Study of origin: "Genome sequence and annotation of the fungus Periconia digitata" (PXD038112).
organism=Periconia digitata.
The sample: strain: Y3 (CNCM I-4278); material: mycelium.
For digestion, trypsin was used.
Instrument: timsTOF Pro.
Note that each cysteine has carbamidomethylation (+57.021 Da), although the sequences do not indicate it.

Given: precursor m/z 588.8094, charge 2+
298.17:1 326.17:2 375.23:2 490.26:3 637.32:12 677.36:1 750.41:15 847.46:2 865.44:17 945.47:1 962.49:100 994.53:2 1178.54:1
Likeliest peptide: TLPDLFDTVR
Est. probability: 0.99
Modified residues: none
Calculated monoisotopic mass: 1175.6186 Da
Precursor error: -12.2 ppm
Matched intensity: 94%
Backbone bonds with an ion: 5 of 9
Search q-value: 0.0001
Protein match: Sorting nexin MVP1 (PDIGIT_LOCUS14420, A0A9W4XWQ1)
Taxon: Periconia digitata
Neutral mass: 1175.604 Da
Order not shown by the fragments: T1-L2, D7-R10
Ions assigned: y4 = 490.26, y5 = 637.32, y6 = 750.41, y7 = 865.44, y8 = 962.49, y8-NH3 = 945.47, int LPD = 326.17